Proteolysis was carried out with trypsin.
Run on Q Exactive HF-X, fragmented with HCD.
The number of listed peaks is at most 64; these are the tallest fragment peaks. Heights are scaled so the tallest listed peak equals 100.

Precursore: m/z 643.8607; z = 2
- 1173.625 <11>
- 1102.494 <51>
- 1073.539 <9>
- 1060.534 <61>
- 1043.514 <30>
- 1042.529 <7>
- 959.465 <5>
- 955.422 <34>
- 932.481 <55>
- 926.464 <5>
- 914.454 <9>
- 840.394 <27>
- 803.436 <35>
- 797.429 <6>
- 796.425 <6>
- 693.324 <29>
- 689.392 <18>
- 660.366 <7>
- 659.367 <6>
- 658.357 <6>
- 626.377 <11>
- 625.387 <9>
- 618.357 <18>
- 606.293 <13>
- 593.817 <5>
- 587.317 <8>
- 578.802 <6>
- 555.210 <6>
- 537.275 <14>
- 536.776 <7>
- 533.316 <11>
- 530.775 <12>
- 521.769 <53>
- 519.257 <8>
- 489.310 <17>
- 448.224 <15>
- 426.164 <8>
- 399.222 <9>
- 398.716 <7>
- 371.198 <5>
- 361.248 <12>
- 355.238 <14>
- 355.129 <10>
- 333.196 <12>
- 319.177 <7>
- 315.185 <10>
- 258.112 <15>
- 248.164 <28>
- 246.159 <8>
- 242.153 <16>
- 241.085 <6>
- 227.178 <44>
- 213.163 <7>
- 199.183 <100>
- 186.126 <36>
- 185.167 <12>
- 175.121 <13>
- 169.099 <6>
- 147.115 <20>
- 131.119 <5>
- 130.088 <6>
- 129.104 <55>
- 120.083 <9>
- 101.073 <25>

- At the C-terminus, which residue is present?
  That is lysine (K).

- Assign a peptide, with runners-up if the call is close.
  ILQENAEQITK [very high]

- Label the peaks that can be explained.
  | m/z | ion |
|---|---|
| 147.115 | y1 |
| 248.164 | y2 |
| 361.248 | y3 |
| 489.310 | y4 |
| 618.357 | y5 |
| 689.392 | y6 |
| 803.436 | y7 |
| 932.481 | y8 |
| 1060.534 | y9 |
| 530.775 | y9 2+ |
| 1173.625 | y10 |
| 587.317 | y10 2+ |
| 227.178 | b2 |
| 355.238 | b3 |
| 926.464 | b8 |
| 129.104 | y1-H2O |
| 130.088 | y1-NH3 |
| 1042.529 | y9-H2O |
| 1043.514 | y9-NH3 |
| 521.769 | y9-H2O 2+ |
| 578.802 | y10-NH3 2+ |
| 199.183 | a2 |
| 242.153 | internal LQ |
| 258.112 | internal QE |
| 371.198 | internal LQE |
| 101.073 | imm(Q) |
Probably co-isolated: GKFDFSSAESGR, 2+, precursor 644.31. Ions: y1 175.121, b2 186.126, y3 319.177, b3 333.196, b4 448.224, y5 519.257, y6 606.293, y7 693.324, b8 840.394, y9 955.422, y10 1102.494